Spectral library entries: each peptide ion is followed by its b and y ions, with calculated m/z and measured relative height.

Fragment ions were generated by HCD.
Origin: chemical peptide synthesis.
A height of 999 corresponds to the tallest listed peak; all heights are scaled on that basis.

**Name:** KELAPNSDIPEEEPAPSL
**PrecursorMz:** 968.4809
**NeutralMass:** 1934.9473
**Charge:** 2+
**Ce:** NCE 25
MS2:
(219.134,39) [y2] (258.145,11) [b2] (316.187,999) [y3] (371.229,23) [b3]
(387.224,33) [y4] (442.266,133) [b4] (484.277,405) [y5] (539.319,8) [b5]
(613.319,34) [y6] (662.325,11) [b12^2+] (726.846,38) [b13^2+] (740.394,16) [b7]
(775.373,26) [b14^2+] (810.891,38) [b15^2+] (855.421,65) [b8] (859.418,20) [b16^2+]
(902.934,14) [b17^2+] (1065.557,9) [b10] (1081.541,18) [y10] (1194.600,25) [b11]
(1323.643,41) [b12] (1452.685,149) [b13] (1494.696,26) [y14] (1620.775,94) [b15]
//

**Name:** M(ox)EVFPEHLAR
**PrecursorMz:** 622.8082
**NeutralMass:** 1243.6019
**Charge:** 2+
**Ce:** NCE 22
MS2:
(175.119,52) [y1] (246.156,58) [y2] (277.085,424) [b2] (359.240,49) [y3]
(361.701,57) [y6^2+] (376.154,898) [b3] (435.235,76) [y7^2+] (484.769,120) [y8^2+]
(496.299,76) [y4] (523.222,293) [b4] (549.291,20) [y9^2+] (620.275,9) [b5]
(625.342,40) [y5] (722.394,999) [y6] (749.317,17) [b6] (869.463,668) [y7]
(886.376,24) [b7] (968.531,238) [y8] (999.460,27) [b8] (1070.498,29) [b9]
(1097.574,26) [y9]
//

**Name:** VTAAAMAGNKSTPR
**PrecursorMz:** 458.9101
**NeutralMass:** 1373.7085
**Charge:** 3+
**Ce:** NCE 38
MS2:
(175.119,221) [y1] (201.123,166) [b2] (272.172,182) [y2] (373.219,90) [y3]
(380.209,96) [y7^2+] (415.728,236) [y8^2+] (458.239,56) [b10^2+] (460.251,315) [y4]
(481.248,257) [y9^2+] (516.766,182) [y10^2+] (552.279,145) [b12^2+] (552.285,145) [y11^2+]
(587.803,71) [y12^2+] (588.346,170) [y5] (638.327,19) [y13^2+] (702.389,129) [y6]
(759.411,718) [y7] (830.448,999) [y8] (961.488,464) [y9] (1032.526,246) [y10]
(1103.551,82) [b12] (1103.563,82) [y11]
//

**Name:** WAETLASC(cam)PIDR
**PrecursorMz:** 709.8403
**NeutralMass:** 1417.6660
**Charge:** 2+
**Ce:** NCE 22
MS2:
(175.119,37) [y1] (258.124,225) [b2] (290.146,25) [y2] (387.166,221) [b3]
(488.214,121) [b4] (500.283,278) [y4] (581.282,127) [y10^2+] (601.298,296) [b5]
(616.801,24) [y11^2+] (660.313,279) [y5] (672.335,217) [b6] (747.345,563) [y6]
(759.367,60) [b7] (818.383,999) [y7] (919.398,24) [b8] (931.467,317) [y8]
(1032.514,277) [y9] (1161.557,298) [y10] (1232.594,90) [y11]
//

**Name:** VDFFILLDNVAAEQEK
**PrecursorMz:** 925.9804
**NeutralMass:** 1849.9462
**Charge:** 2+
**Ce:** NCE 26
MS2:
(147.113,41) [y1] (215.103,50) [b2] (276.155,73) [y2] (362.171,420) [b3]
(404.214,156) [y3] (509.239,374) [b4] (533.257,212) [y4] (604.294,375) [y5]
(622.324,442) [b5] (671.864,28) [y12^2+] (675.331,419) [y6] (735.408,330) [b6]
(745.398,19) [y13^2+] (774.399,124) [y7] (848.492,97) [b7] (888.442,288) [y8]
(963.519,40) [b8] (1003.469,899) [y9] (1077.562,44) [b9] (1116.553,888) [y10]
(1176.630,103) [b10] (1229.637,999) [y11] (1247.667,29) [b11] (1342.721,258) [y12]
(1489.790,53) [y13]
//

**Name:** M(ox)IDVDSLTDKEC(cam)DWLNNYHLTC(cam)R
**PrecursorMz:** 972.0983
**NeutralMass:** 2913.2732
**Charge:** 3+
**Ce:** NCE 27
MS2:
(175.119,125) [y1] (261.127,632) [b2] (335.150,106) [y2] (343.674,97) [y5^2+]
(376.154,740) [b3] (436.197,377) [y3] (475.222,251) [b4] (482.227,84) [y7^2+]
(539.248,270) [y8^2+] (549.281,341) [y4] (590.249,253) [b5] (595.790,129) [y9^2+]
(677.281,99) [b6] (686.340,483) [y5] (688.830,464) [y10^2+] (769.821,102) [b13^2+]
(790.365,61) [b7] (826.359,123) [y12^2+] (849.404,270) [y6] (862.861,52) [b14^2+]
(890.880,76) [y13^2+] (919.403,69) [b15^2+] (954.928,357) [y14^2+] (1006.440,62) [b9]
(1012.441,175) [y15^2+] (1062.965,474) [y16^2+] (1077.489,499) [y8] (1114.977,47) [b18^2+]
(1119.507,126) [y17^2+] (1163.023,643) [y18^2+] (1183.507,96) [b19^2+] (1190.573,265) [y9]
(1220.536,999) [y19^2+] (1240.049,91) [b20^2+] (1270.071,338) [y20^2+] (1327.584,969) [y21^2+]
(1376.653,149) [y10] (1384.126,81) [y22^2+] (1491.680,59) [y11] (1538.635,77) [b13]
(1651.710,62) [y12] (1780.753,49) [y13]
//

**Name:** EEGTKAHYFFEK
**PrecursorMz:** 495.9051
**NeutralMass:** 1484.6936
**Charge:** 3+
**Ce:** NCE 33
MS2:
(147.113,999) [y1] (259.092,85) [b2] (276.155,303) [y2] (367.181,60) [y5^2+]
(423.224,595) [y3] (435.711,371) [y6^2+] (458.712,90) [b8^2+] (471.229,150) [y7^2+]
(535.277,415) [y8^2+] (570.292,624) [y4] (585.801,167) [y9^2+] (614.311,737) [y10^2+]
(678.833,163) [y11^2+] (733.356,556) [y5] (870.414,214) [y6] (941.452,279) [y7]
//

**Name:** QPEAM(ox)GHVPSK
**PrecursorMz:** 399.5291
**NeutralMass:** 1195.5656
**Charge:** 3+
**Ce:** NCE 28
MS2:
(147.113,331) [y1] (234.145,174) [y2] (284.166,147) [y5^2+] (312.677,214) [y6^2+]
(331.198,999) [y3] (386.195,263) [y7^2+] (421.713,676) [y8^2+] (430.266,300) [y4]
(486.234,202) [y9^2+] (525.737,92) [b10^2+] (624.346,130) [y6]
//

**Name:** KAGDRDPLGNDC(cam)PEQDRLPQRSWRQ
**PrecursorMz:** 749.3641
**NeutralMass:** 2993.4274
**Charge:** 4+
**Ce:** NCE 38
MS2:
(147.076,248) [y1] (200.139,59) [b2] (257.161,39) [b3] (303.178,89) [y2]
(322.162,221) [b6^2+] (370.688,74) [b7^2+] (372.188,156) [b4] (409.567,550) [y9^3+]
(427.230,94) [b8^2+] (447.909,112) [y10^3+] (455.741,52) [b9^2+] (479.254,164) [y7^2+]
(489.257,178) [y3] (490.596,173) [y11^3+] (512.762,79) [b10^2+] (528.289,140) [b5]
(535.796,99) [y8^2+] (565.961,198) [y13^3+] (570.276,205) [b11^2+] (576.289,301) [y4]
(613.847,285) [y9^2+] (619.304,999) [y14^3+] (643.316,736) [b6] (650.291,115) [b12^2+]
(657.646,70) [y15^3+] (695.661,62) [y16^3+] (714.668,79) [y17^3+] (740.369,101) [b7]
(784.714,382) [y19^3+] (848.437,123) [y13^2+] (853.453,65) [b8] (910.474,146) [b9]
(913.432,155) [y22^3+] (1024.517,99) [b10] (1139.544,396) [b11]
//

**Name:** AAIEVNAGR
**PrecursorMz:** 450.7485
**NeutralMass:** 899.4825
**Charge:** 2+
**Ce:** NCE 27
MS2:
(143.081,129) [b2] (175.119,15) [y1] (209.114,4) [y4^2+] (232.140,32) [y2]
(256.166,132) [b3] (258.648,11) [y5^2+] (303.178,48) [y3] (323.169,6) [y6^2+]
(379.711,203) [y7^2+] (385.208,78) [b4] (415.230,12) [y8^2+] (417.220,304) [y4]
(484.277,8) [b5] (516.289,680) [y5] (645.331,999) [y6] (758.416,297) [y7]
(829.453,30) [y8]
//

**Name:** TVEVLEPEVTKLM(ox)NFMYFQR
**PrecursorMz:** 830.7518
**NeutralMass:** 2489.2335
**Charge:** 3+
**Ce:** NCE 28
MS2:
(175.119,94) [y1] (201.123,443) [b2] (330.166,364) [b3] (429.234,200) [b4]
(542.318,29) [b5] (671.361,41) [b6] (797.399,47) [y12^2+] (910.447,999) [y14^2+]
(974.968,282) [y15^2+] (1031.510,422) [y16^2+] (1081.045,243) [y17^2+] (1145.566,345) [y18^2+]
(1152.496,133) [y8] (1265.581,40) [y9]
//

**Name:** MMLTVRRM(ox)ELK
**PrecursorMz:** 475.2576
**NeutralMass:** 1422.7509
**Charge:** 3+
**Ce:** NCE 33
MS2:
(147.113,98) [y1] (260.197,93) [y2] (263.088,100) [b2] (424.742,7) [y6^2+]
(474.276,15) [y7^2+] (518.267,16) [b8^2+] (524.800,135) [y8^2+] (581.342,881) [y9^2+]
(639.330,45) [b10^2+] (646.862,999) [y10^2+]
//

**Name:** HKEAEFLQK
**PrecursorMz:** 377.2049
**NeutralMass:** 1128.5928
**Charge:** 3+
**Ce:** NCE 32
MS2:
(147.113,999) [y1] (198.106,59) [b3^2+] (233.624,245) [b4^2+] (266.161,683) [b2]
(268.166,73) [y4^2+] (275.171,556) [y2] (298.145,213) [b5^2+] (368.205,101) [y6^2+]
(371.680,349) [b6^2+] (388.255,769) [y3] (395.204,277) [b3] (428.222,87) [b7^2+]
(466.241,282) [b4] (492.251,42) [b8^2+] (535.324,479) [y4] (595.283,408) [b5]
(664.366,82) [y5] (735.404,41) [y6] (742.352,439) [b6] (855.436,73) [b7]
//